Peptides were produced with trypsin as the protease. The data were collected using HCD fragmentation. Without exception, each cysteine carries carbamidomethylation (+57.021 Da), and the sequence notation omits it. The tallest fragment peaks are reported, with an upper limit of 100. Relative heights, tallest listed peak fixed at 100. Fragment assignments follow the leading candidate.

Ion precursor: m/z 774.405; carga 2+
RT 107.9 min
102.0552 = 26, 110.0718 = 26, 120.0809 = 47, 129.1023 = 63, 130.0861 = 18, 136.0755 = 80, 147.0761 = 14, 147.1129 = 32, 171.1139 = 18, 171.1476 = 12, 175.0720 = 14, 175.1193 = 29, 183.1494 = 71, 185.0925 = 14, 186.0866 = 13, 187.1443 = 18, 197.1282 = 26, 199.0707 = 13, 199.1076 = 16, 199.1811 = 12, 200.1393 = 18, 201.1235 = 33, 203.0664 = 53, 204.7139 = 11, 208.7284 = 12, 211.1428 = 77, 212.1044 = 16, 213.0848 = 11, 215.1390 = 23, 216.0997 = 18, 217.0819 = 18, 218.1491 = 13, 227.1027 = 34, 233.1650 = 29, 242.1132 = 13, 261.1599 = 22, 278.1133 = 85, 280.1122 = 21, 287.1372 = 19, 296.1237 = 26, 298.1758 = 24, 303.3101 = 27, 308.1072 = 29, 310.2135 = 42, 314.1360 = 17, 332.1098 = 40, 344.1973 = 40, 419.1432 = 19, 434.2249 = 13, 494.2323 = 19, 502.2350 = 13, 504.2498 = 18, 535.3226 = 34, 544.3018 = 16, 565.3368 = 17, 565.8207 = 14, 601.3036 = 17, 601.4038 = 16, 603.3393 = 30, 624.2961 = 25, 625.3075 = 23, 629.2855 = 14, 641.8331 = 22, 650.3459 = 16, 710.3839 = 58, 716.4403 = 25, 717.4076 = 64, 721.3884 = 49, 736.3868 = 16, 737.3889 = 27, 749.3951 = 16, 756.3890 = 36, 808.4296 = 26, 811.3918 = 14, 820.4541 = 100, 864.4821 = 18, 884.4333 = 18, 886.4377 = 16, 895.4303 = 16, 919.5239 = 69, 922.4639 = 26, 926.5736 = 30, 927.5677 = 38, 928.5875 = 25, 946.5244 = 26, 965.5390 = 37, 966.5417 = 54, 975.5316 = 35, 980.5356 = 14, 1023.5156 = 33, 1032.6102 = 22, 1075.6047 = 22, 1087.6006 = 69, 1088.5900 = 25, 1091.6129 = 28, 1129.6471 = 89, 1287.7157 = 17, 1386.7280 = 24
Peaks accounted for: y1 +K = 147.11; y2 +A = 218.15; y5 +FGI = 535.32; y6 +D = 650.35; y7 +A = 721.39; y8 +V = 820.45; y9 +V = 919.52; y10 +L = 1032.61; y11 +P = 1129.65; y11²⁺ = 565.34; b2 +SD = 203.07; b3 +E = 332.11; b4 +S = 419.14; b6 +PL = 629.29; y1-H2O = 129.10; y1-NH3 = 130.09; y2-H2O = 200.14; y2-NH3 = 201.12; a2 = 175.07; internal-ESP-H2O = 296.12; internal-SPL = 298.18; internal-PLV = 310.21; internal-ESP = 314.14; immonium E = 102.06; immonium F = 120.08
Rank 1: SDESPLVVADFGIAK (very high)
Chemical formula: C69H110N16O24
Monoisotopic mass: 1546.7879 Da
Intensity explained: 31%
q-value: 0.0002